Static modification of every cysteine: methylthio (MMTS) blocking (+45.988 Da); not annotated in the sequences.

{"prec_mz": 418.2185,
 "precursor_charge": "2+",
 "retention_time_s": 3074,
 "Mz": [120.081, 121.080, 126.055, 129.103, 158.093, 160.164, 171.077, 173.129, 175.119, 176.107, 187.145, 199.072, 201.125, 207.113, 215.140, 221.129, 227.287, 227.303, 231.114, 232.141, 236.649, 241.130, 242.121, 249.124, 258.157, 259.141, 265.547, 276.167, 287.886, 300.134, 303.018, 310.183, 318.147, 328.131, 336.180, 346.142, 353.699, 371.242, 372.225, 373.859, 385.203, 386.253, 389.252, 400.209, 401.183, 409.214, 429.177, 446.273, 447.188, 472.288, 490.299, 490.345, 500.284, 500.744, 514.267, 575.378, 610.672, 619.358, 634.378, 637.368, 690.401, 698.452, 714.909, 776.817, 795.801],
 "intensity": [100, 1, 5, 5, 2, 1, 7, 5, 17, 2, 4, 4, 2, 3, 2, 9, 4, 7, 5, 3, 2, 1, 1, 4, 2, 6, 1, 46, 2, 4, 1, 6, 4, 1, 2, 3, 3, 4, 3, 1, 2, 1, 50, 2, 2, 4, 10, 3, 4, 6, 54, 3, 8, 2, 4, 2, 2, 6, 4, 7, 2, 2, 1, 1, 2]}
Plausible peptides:
* [Glu->pyro-Glu]-ESFTLTR, probability 70%
Precursor neutral mass: 834.422 Da
Explained peaks: y(1) = 175.119, y(2) = 276.167, y(3) = 389.252, y(4) = 490.299, y(5) = 637.368, b(2) = 199.072, b(3) = 346.142, b(4) = 447.188, y(1)-NH3 = 158.093, y(2)-H2O = 258.157, y(2)-NH3 = 259.141, y(3)-H2O = 371.242, y(3)-NH3 = 372.225, y(4)-H2O = 472.288, y(4)-H2O++ = 236.649, y(5)-H2O = 619.358, y(5)-H2O++ = 310.183, y(6)-H2O++ = 353.699, b(3)-H2O = 328.131, b(4)-H2O = 429.177, a(2) = 171.077, a(3) = 318.147, precursor-H2O++ = 409.214, int(TL-CO) = 187.145, int(TL) = 215.140, int(FT-CO) = 221.129, int(FT-H2O) = 231.114, int(FT) = 249.124, imm(F) = 120.081

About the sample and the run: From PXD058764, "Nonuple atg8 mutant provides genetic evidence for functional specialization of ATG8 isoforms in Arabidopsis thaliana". Sample species: Arabidopsis thaliana. Sample details: strain: Col-0; material: seedlings, 7-day-old; extract: streptavidin pull-down of biotinylated proteins, on-bead trypsin digest. Digestion protease: trypsin. MS instrument: Orbitrap Exploris 480 | fragmentation: HCD.